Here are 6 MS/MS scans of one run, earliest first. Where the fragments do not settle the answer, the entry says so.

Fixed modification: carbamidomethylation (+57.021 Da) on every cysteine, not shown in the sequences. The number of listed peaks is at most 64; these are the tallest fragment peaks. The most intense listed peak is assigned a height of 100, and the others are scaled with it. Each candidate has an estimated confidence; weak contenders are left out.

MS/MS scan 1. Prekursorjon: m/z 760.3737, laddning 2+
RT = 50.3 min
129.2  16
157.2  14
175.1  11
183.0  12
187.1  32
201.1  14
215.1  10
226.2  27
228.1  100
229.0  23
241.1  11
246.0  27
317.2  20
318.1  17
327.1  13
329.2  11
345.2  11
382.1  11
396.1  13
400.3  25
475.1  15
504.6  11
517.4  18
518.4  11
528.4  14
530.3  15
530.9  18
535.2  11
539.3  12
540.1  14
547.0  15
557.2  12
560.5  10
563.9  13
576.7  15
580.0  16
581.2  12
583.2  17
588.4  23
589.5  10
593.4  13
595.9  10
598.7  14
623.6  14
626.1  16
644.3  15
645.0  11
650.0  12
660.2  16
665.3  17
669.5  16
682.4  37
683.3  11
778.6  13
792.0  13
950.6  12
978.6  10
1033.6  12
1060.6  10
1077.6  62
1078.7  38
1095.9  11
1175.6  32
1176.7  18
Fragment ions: y3 +PRK 400.3, y4 +Q 528.4, y6 +PG 682.4, y10 1175.6, y10²⁺ 588.4, b2 +SS 175.1, b3 +A 246.0, b4 +V 345.2, y1-H2O 129.2, y6-NH3 665.3, y10-H3PO4 1077.6, b3-H2O 228.1, b4-H2O 327.1, a4 317.2, y6+i 683.3
Proposed peptide: SSAVPQTS(ph)PGQPRK
Chance of being right: 0.95
PTMs: phosphorylation on S8
Bonds covered: 6 of 13
Observed mass: 1518.733 Da

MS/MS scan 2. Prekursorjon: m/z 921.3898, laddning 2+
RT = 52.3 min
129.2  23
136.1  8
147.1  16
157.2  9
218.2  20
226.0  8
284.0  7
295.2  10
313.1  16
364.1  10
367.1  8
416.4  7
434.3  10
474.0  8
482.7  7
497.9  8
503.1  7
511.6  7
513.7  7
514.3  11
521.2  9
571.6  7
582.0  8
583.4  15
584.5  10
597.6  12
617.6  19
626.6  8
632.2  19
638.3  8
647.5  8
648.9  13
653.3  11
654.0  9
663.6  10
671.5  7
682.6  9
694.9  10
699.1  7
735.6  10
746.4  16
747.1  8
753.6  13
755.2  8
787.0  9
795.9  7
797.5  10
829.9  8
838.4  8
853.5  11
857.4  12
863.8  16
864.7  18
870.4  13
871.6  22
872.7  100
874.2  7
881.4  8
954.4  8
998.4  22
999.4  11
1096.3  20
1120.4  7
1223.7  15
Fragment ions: y1 +K 147.1, y2 +A 218.2, y4 +SE 434.3, y5 +S 521.2, y7 +PQ 746.4, y8 +Q 874.2, b4 514.3, b7 +S(ph)GD 853.5, b9 +DQ 1096.3, y4-H2O 416.4, y6-NH3 632.2, y8-NH3 857.4, b5-H3PO4 583.4, b7-H3PO4 755.2, b8-H3PO4 870.4, b9-H3PO4 998.4, b11-H3PO4 1223.7, a5 653.3, a1 or y1-H2O 129.2, p-H3PO4²⁺ 872.7, b9-H3PO4+i 999.4
Proposed peptide: RELDS(ph)GDDQPQSSEAK
Chance of being right: 0.99
PTMs: phosphorylation on S5
Bonds covered: 8 of 15
Observed mass: 1840.765 Da

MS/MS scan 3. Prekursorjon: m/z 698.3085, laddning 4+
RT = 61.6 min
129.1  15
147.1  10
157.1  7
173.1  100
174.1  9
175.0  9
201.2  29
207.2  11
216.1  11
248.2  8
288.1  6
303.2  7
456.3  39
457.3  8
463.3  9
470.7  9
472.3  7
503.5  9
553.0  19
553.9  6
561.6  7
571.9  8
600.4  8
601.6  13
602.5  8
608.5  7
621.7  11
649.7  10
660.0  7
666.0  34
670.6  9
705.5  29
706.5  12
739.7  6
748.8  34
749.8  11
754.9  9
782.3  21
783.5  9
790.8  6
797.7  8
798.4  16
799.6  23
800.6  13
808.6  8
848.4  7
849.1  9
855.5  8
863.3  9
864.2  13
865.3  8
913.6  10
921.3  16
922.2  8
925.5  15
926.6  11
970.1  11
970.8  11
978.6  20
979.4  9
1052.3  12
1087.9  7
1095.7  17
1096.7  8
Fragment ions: y4 456.3, y7 +PND 782.3, y15²⁺ 848.4, y17²⁺ +NE 970.1, b2 +SL 201.2, b3 +S 288.1, y1-H2O 157.1, y14-H3PO4²⁺ 748.8, y15-H3PO4²⁺ 799.6, y18-H3PO4²⁺ 978.6, y19-H3PO4²⁺ 1052.3, a2 173.1, b5 or y13³⁺ 503.5, b18³⁺ or y11²⁺ 670.6, y23³⁺ or y16-H3PO4²⁺ 864.2, b17²⁺ or y17-H3PO4²⁺ 921.3, y20-H3PO4²⁺ or b10 1095.7, y4+i 457.3, y7+i 783.5
Proposed peptide: SLSSQSFDNETSPAHPRS(ph)PNDHGSR
Chance of being right: 0.55
Runners-up: SLSSQSFDNETS(ph)PAHPRSPNDHGSR [0.40]
The fragments leave the site open.
Observed mass: 2789.205 Da

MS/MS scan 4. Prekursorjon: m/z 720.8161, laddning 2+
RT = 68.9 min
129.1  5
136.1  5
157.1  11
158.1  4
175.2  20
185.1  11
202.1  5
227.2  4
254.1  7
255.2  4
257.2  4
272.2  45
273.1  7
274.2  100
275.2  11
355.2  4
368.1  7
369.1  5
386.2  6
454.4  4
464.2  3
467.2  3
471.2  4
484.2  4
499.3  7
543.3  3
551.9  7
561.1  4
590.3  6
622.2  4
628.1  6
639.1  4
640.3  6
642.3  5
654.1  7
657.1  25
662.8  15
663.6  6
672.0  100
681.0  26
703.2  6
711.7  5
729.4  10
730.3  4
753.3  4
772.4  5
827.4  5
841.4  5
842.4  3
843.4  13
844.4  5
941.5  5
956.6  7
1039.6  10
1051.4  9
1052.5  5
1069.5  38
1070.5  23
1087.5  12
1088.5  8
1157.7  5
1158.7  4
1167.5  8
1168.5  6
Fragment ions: y1 +R 175.2, y2 +V 274.2, y5 +SND 590.3, b4 484.2, b10 1167.5, y1-H2O 157.1, y2-NH3 257.2, y7-H2O 772.4, b4-NH3 467.2, b6-H3PO4 640.3, b7-H3PO4 753.3, b10-H3PO4 1069.5, p-H3PO4²⁺ 672.0, b10-H3PO4+i 1070.5
Proposed peptide: (pyro)-QESRS(ph)SLSNDVR
Chance of being right: 0.50
Runners-up: (pyro)-QESRSS(ph)LSNDVR [0.45]
The fragments leave the site open.
Observed mass: 1439.618 Da

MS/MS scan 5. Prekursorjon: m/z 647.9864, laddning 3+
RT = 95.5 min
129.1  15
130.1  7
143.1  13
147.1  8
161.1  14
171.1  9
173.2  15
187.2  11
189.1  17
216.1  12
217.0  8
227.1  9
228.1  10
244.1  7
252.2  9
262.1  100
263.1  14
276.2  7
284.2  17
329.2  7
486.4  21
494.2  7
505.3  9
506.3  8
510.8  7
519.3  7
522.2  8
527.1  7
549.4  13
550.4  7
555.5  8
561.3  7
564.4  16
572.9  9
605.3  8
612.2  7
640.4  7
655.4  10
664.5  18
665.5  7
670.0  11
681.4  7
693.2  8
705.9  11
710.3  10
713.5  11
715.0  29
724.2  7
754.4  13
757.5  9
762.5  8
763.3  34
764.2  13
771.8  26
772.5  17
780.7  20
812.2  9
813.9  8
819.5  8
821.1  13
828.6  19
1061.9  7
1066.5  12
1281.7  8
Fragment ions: y2 +SR 262.1, y5 +VED 605.3, y12²⁺ 713.5, y14²⁺ +NT 821.1, b2 +ST 189.1, y2-H2O 244.1, y10-H3PO4²⁺ 564.4, y12-H3PO4²⁺ 664.5, y13-H3PO4²⁺ 715.0, y15-H3PO4²⁺ 828.6, b2-H2O 171.1, b3-H2O 284.2, a2 161.1, y8²⁺ or b9²⁺ 486.4, y11²⁺ or b13-H3PO4²⁺ 670.0
Proposed peptide: STINTSLSS(ph)PLRVEDSR
Chance of being right: 0.80
Runners-up: STINTSLS(ph)SPLRVEDSR [0.20]
The fragments leave the site open.
Observed mass: 1940.937 Da

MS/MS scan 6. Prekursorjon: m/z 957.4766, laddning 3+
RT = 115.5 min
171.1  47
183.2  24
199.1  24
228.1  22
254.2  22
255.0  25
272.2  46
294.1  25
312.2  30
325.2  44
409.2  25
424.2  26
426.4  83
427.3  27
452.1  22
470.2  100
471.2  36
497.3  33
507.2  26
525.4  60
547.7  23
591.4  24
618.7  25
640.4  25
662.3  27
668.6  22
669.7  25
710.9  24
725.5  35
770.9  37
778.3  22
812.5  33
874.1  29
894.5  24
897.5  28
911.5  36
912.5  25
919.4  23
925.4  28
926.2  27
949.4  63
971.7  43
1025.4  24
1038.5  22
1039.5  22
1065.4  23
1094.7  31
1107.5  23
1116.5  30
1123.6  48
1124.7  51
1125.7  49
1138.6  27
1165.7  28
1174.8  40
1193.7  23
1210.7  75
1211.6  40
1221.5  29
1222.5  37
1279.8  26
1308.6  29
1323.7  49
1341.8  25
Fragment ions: y2 +PR 272.2, y4 +PT 470.2, y10 1124.7, y11 +P 1221.5, y12 +S 1308.6, b2 +TP 199.1, b3 +L 312.2, b4 +N 426.4, b5 +V 525.4, b10 1025.4, b17²⁺ 874.1, y2-H2O 254.2, y8-H3PO4 812.5, y10-NH3 1107.5, y12-H3PO4 1210.7, b3-H2O 294.1, b4-NH3 409.2, b5-H2O 507.2, b9-NH3 894.5, b11-H2O 1094.7, b21-H2O²⁺ 1065.4, a2 171.1, b14²⁺ or y7-H3PO4 725.5, b9 or y9-H3PO4 911.5, b4+i 427.3, y4+i 471.2, y12-H3PO4+i 1211.6
Proposed peptide: TPLNVTAVDNSSHLISPDVSVSS(ph)PTPR
Chance of being right: 0.60
Runners-up: TPLNVTAVDNSSHLISPDVS(ph)VSSPTPR [0.20]; TPLNVTAVDNSSHLISPDVSVS(ph)SPTPR [0.15]
The fragments leave the site open.
Observed mass: 2869.408 Da

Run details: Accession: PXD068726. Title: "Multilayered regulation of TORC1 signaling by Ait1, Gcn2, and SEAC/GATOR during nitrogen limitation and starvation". Sample: Saccharomyces cerevisiae. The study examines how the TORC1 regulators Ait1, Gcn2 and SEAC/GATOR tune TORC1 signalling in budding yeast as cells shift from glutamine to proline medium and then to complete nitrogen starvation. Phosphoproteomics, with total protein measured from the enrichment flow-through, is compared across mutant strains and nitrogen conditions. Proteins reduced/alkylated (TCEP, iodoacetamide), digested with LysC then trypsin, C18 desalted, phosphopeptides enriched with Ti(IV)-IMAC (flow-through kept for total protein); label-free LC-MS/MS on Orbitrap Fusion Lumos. The peptides come from proteins digested with trypsin. The measurements were made on Orbitrap Fusion Lumos. Fragment m/z values are accurate only to about 0.5.